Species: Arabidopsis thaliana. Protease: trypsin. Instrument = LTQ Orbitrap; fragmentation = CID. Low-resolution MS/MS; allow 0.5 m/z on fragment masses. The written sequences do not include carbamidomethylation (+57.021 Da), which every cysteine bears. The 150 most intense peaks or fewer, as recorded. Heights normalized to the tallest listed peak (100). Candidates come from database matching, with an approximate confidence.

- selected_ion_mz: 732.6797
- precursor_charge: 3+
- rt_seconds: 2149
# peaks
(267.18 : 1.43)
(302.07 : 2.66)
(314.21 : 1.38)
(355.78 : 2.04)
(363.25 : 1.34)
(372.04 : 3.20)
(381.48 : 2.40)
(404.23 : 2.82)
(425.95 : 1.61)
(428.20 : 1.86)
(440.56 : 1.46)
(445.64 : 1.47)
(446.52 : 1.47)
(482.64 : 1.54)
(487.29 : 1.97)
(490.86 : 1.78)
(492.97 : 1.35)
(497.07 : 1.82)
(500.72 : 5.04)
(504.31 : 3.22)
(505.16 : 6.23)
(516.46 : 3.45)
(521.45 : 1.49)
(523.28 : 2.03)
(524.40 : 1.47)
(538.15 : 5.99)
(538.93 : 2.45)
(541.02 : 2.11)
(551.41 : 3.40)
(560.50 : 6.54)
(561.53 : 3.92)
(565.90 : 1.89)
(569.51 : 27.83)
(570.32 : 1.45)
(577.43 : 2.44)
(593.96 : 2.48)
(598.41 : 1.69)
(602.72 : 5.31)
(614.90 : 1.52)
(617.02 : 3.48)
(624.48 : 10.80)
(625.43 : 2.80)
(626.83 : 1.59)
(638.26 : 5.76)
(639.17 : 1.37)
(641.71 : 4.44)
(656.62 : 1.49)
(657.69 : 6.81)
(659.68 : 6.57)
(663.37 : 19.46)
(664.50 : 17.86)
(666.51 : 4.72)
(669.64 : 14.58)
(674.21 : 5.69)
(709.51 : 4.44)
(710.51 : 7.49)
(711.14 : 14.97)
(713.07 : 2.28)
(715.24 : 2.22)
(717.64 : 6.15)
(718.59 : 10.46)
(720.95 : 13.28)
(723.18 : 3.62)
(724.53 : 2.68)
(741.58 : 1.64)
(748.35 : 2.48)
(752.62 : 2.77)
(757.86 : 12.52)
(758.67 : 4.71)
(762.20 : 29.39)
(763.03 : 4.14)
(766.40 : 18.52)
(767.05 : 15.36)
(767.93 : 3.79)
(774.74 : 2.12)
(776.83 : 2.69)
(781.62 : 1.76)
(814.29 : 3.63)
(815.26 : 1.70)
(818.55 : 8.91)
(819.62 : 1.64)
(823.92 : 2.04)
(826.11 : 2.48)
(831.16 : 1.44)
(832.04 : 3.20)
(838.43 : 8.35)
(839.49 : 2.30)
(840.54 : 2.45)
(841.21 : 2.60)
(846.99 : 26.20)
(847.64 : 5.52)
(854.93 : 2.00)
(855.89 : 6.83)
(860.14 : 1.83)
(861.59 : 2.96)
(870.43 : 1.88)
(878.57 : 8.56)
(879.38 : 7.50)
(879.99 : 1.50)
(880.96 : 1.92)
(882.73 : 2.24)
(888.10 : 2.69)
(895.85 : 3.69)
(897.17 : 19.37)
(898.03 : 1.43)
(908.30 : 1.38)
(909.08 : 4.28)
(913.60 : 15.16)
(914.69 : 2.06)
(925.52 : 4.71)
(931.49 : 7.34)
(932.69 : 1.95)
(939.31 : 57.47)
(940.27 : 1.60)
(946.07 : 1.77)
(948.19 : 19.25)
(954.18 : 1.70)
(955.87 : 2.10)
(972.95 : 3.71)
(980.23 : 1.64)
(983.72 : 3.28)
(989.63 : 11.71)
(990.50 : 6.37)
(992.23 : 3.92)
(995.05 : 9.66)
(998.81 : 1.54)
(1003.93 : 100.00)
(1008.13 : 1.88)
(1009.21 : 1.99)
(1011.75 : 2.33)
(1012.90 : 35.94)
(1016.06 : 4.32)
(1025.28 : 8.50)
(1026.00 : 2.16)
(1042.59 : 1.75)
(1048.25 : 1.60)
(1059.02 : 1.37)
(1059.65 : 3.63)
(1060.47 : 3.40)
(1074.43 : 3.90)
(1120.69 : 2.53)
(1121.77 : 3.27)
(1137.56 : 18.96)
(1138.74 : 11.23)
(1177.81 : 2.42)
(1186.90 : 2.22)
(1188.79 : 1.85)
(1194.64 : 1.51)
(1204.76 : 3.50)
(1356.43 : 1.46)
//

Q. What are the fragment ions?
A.
* 302.07 = b3
* 504.31 = b4
* 551.41 = y5
* 569.51 = y11++
* 624.48 = y12-H2O++
* 718.59 = y14++
* 762.20 = y15++
* 818.55 = y16++
* 838.43 = y8
* 839.49 = y8 M+1
* 846.99 = y17++
* 925.52 = y9
* 931.49 = b9
* 932.69 = b9 M+1
* 939.31 = y18-H2O++ or y18-NH3++
* 948.19 = y18++
* 1003.93 = y19-H2O++ or y19-NH3++
* 1012.90 = y19++
* 1025.28 = b20++
* 1059.65 = b10
* 1137.56 = y11
* 1138.74 = y11 M+1

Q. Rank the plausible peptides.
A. TAEW(+15.99)GLSAVKPDSGDDGISFK
Reliability: 90%

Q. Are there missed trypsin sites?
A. There are none.

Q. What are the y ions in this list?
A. y5, y8, y9, y11, y14, y15, y16, y17, y18 and y19.

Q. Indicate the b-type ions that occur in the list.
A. b3, b4, b9, b10 and b20.

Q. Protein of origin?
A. Phototropin-2 (PHOT2, P93025), residues 70 to 90; number of other genes with the same peptide: 1.